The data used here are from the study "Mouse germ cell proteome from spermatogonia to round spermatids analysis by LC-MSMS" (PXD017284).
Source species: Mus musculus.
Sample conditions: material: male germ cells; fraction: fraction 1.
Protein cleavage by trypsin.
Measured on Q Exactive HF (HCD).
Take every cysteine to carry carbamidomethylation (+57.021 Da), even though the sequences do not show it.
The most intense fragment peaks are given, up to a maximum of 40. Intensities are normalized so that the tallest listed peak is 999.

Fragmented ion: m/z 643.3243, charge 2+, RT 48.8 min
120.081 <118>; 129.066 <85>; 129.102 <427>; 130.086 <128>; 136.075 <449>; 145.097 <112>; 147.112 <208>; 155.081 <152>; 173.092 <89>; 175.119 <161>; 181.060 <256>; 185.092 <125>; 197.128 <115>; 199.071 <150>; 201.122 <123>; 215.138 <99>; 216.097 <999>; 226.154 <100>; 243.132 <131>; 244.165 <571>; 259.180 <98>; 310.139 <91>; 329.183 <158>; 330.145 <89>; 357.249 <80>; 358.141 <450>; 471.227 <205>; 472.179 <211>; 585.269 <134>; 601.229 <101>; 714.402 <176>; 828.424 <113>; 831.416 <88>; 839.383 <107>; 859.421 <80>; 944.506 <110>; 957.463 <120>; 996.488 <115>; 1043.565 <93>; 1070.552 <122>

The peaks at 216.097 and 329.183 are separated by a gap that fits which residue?
The interval measures 113.086 and matches leucine or isoleucine (L/I), residue mass 113.084.

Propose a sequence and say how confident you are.
SQLENPMEIPK
Match confidence: 99%
Also possible: none found

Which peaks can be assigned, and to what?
{"y1 +K": 147.112, "y2 +P": 244.165, "y3 +I": 357.249, "y7": 828.424, "y8 +E": 957.463, "y9 +L": 1070.552, "b2 +SQ": 216.097, "b3 +L": 329.183, "y1-H2O": 129.102, "y1-NH3": 130.086, "y2-H2O": 226.154, "b2-NH3": 199.071, "PME internal": 358.141, "PMEI internal": 471.227}